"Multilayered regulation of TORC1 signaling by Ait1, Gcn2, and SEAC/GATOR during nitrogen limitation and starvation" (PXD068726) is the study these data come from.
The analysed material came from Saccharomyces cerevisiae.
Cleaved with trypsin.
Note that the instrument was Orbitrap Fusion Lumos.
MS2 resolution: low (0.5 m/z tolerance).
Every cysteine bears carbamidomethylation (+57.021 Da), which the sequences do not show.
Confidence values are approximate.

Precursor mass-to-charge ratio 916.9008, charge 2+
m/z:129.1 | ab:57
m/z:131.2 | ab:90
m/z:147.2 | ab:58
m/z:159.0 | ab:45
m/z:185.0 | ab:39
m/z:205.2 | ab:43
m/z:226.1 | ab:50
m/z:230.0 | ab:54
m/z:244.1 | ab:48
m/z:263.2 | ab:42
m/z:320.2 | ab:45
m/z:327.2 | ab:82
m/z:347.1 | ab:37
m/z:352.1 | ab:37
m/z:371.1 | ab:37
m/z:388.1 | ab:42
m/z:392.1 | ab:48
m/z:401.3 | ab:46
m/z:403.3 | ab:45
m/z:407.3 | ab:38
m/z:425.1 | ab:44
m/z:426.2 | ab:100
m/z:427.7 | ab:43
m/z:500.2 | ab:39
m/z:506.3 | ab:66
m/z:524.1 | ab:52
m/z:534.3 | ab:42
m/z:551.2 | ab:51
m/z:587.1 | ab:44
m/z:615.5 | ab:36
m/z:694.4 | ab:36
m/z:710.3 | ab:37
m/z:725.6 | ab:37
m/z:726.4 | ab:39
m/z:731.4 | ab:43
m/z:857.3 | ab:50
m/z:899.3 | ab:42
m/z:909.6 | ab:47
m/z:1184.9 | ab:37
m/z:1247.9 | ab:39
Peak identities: y1 (147.2), y2 (244.1), y3 (425.1), y4 (524.1), y6 (694.4), b2 (159.0), b4 (388.1), b5 (551.2), y1-H2O (129.1), y2-H2O (226.1), y3-H3PO4 (327.2), y4-H3PO4 (426.2), y9-H3PO4 (909.6), y13-H3PO4 2+ (731.4), b4-NH3 (371.1), a2 (131.2)
Match: SADNYDCALEGIVT[Phospho]PK (confidence 99%)
Chemical formula: C74H118N19O31PS
Error: +9.3 ppm
Backbone bonds with an ion: 8 of 15
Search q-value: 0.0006
From protein: DNA repair protein RAD9 (RAD9, P14737)
Species: Saccharomyces cerevisiae